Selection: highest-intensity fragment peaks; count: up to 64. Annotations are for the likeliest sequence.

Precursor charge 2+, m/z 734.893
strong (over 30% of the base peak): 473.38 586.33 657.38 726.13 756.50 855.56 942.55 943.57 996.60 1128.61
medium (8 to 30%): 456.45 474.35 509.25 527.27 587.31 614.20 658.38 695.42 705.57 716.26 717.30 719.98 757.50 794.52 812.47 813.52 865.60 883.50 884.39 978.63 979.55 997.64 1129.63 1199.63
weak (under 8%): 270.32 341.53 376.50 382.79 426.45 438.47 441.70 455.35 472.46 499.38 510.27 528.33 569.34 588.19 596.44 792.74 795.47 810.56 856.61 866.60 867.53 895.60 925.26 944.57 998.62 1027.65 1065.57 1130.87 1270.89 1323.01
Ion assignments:
473.38	y4
586.33	y5 +L
657.38	y6 +A
756.50	y7 +V
855.56	y8 +V
942.55	y9 +S
1128.61	y10 +W
1199.63	y11 +A
527.27	b5
614.20	b6 +S
812.47	b8 +VV
883.50	b9 +A
996.60	b10 +L
455.35	y4-H2O
569.34	y5-NH3
509.25	b5-H2O
596.44	b6-H2O
695.42	b7-H2O
794.52	b8-H2O
978.63	b10-H2O
499.38	a5
1065.57	a11
726.13	precursor-H2O²⁺
474.35	y4 13C
587.31	y5 13C
658.38	y6 13C
757.50	y7 13C
813.52	b8 13C
856.61	y8 13C
884.39	b9 13C
943.57	y9 13C
979.55	b10-H2O 13C
997.64	b10 13C
1129.63	y10 13C
Candidates, best first:
#1 TPAAWSVVALPNDK (confident)
Theoretical neutral mass: 1467.7722 Da; Order not shown by the fragments: T1-A3, P11-K14

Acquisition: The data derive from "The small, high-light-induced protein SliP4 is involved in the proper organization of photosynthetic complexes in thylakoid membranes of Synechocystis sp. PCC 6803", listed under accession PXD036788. Species of origin: Synechocystis sp. PCC 6803. The digesting enzyme was trypsin. Mass spectrometer used: LTQ Orbitrap Velos. The fragment scans are low resolution (about ±0.5 m/z).